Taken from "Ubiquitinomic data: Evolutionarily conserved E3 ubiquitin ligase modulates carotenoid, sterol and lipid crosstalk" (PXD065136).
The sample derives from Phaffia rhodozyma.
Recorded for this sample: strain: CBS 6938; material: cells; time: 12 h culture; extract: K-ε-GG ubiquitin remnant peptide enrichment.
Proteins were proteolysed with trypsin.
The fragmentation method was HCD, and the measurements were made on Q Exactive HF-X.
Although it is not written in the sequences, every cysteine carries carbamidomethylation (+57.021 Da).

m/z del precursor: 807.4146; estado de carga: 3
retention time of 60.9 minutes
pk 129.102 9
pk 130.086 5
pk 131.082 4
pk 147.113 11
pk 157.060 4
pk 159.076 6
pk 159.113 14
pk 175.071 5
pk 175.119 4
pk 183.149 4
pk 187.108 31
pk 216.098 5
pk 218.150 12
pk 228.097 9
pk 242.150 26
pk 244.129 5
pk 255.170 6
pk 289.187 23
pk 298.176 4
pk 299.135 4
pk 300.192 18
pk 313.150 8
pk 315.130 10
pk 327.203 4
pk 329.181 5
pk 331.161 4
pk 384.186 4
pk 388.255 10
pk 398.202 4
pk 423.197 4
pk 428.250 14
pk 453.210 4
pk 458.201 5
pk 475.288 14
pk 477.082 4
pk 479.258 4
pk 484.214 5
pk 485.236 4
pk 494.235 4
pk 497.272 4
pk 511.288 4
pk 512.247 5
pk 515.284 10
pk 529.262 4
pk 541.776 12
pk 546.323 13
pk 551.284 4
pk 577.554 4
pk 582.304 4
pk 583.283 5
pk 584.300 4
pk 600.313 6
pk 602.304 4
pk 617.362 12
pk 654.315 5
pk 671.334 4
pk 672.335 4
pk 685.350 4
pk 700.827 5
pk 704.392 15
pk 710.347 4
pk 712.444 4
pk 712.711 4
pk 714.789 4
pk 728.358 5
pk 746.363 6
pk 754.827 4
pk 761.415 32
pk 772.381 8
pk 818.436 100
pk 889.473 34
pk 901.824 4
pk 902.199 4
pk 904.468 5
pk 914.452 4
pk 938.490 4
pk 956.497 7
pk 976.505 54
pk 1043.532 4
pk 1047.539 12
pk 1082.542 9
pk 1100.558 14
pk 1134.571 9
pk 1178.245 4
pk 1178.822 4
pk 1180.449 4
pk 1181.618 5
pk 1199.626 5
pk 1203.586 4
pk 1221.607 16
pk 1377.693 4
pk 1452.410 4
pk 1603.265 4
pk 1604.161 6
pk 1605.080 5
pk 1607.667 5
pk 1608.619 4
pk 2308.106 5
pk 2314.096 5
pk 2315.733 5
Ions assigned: y1-H2O (129.102); y1-NH3 (130.086); internal SA-CO (131.082); y1 (147.113); internal SS-H2O (157.060); internal SA (159.076); a2 (159.113); internal SS (175.071); b2 (187.108); internal QS (216.098); y2 (218.150); internal IQ (242.150); internal SGV (244.129); y3 (289.187); internal PIS (298.176); b3 (300.192); internal IQS (329.181); internal SGVS (331.161); y4 (388.255); b4 (428.250); y5 (475.288); b5-H2O (497.272); b5 (515.284); y6 (546.323); b6-H2O (584.300); y7 (617.362); b7-H2O (671.334); y8 (704.392); b8-H2O (728.358); b8 (746.363); y9 (761.415); y10 (818.436); y11 (889.473); b10-H2O (938.490); b10 (956.497); y12 (976.505); b11 (1043.532); y13 (1047.539); b12-H2O (1082.542); b12 (1100.558); y14 (1134.571); b13-H2O (1181.618); b13 (1199.626); y15-H2O (1203.586); y15 (1221.607); y17 (1377.693)
Proposed peptide: SVIQSSSGPISGVSSASAGGSAASVAAK
Confidence: confident, 99%
Mods: none; Monoisotopic mass: 2419.2191 Da; Error: +1.2 ppm; Intensity explained: 70%; Cleavages seen: 23 of 27; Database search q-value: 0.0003; Protein's organism: Phaffia rhodozyma; Order not shown by the fragments: S1-V2, S6-G8, P9-I10